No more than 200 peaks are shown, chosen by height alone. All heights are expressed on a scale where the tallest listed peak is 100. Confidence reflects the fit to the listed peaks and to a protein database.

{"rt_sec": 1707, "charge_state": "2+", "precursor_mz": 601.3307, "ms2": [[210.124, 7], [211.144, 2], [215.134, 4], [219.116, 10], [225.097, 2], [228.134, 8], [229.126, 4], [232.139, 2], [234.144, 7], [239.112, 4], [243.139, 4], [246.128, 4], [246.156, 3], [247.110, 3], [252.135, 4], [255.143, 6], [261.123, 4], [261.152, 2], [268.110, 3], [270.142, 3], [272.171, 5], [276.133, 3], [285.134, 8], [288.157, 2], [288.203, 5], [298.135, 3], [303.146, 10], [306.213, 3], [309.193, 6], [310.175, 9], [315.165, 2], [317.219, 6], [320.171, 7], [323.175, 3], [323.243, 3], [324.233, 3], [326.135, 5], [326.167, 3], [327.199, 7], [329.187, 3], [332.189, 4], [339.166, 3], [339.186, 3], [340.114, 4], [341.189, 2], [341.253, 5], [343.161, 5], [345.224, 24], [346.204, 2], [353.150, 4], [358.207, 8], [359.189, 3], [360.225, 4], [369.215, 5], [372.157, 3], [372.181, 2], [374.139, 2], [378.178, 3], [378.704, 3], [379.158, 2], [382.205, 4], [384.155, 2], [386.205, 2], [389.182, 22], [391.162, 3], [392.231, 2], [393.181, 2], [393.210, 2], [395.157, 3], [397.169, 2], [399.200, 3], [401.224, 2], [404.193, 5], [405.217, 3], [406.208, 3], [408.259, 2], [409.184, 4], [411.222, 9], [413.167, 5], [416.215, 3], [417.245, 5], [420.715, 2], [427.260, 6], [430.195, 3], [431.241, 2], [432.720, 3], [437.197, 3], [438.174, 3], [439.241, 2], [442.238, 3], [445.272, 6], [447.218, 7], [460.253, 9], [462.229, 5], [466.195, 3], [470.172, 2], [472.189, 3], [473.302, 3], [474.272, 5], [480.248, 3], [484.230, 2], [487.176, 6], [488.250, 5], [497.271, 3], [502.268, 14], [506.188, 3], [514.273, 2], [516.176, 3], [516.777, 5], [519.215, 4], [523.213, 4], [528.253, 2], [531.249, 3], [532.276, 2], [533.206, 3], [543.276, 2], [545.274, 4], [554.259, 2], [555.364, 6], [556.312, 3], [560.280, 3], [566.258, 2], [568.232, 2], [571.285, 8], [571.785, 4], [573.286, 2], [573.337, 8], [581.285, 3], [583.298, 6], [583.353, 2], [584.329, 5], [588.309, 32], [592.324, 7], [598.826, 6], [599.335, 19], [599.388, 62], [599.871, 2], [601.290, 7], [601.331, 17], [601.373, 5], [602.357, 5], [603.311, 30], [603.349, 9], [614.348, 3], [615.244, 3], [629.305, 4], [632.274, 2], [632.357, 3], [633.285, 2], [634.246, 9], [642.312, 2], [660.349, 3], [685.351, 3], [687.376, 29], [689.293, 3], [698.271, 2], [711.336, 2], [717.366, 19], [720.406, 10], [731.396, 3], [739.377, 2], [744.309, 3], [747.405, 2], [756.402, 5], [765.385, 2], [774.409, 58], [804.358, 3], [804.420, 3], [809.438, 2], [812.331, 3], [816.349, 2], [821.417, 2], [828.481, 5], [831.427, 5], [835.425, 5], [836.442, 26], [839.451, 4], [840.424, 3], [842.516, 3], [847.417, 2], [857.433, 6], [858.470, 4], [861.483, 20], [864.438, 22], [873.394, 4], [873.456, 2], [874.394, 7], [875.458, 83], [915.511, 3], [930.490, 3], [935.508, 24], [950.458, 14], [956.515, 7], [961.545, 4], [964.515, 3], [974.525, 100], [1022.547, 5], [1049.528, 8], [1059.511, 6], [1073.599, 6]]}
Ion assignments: 246.156 y2, 345.224 y3, 460.253 y4, 588.309 y5, 687.376 y6, 774.409 y7, 875.458 y8, 974.525 y9, 1073.599 y10, 228.134 b2, 327.199 b3, 614.348 b6, 857.433 b8, 442.238 y4-H2O, 571.285 y5-NH3, 756.402 y7-H2O, 378.704 y7-H2O++, 210.124 b2-H2O, 309.193 b3-H2O, 310.175 b3-NH3, 411.222 b4-NH3, 497.271 b5-H2O, 592.324 prec-H2O++, 601.331 prec++, 270.142 int. VTS-H2O, 288.157 int. VTS, 315.165 int. SVQ, 343.161 int. VQD, 416.215 int. TSVQ, 430.195 int. SVQD
Plausible peptides: {"QVVTSVQDVAR": 0.99}
Chemical formula: C50H88N16O18; Mass error: +0.5 ppm; Bonds covered: 9 of 10; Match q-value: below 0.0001; Neutral mass: 1200.647 Da; Stretches of unproven order: A10-R11

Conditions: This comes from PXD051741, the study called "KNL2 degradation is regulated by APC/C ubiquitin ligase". Species: Arabidopsis thaliana. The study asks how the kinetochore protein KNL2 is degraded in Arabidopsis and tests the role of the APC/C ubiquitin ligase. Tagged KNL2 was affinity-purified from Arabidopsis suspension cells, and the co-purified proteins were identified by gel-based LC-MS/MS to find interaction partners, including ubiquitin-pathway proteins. The digesting enzyme was trypsin. Instrument of acquisition: maXis.